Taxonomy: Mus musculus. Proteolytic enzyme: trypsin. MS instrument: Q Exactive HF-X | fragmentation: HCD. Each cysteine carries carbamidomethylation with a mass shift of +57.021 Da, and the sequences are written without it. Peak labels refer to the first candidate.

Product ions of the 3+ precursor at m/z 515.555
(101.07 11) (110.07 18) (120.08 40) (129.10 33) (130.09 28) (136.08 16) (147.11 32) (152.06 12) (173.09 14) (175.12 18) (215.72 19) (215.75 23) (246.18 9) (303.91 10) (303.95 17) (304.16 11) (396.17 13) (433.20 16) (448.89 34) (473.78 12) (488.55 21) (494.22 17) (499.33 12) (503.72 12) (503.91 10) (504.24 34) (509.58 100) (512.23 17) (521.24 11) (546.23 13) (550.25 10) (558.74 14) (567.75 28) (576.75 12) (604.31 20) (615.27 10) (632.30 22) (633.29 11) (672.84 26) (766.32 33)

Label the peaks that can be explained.
175.12 y1 +R, 304.16 y2 +E, 433.20 y3 +E, 504.24 y4 +A, 632.30 y5 +Q, 546.23 b4, 766.32 b6 +YG, 615.27 y5-NH3, 494.22 parent-CH4SO+++, 101.07 imm(Q), 136.08 imm(Y)

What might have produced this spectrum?
MREEYGM(ox)QAEER (99%)

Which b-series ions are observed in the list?
b4 and b6.

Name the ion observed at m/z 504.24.
m/z 504.24 is labelled y4, which refers to the last 4 residues (AEER), charge 1+.

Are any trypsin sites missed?
1 missed, following R2.

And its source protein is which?
Synemin (Synm, Q70IV5), residues 258 to 269.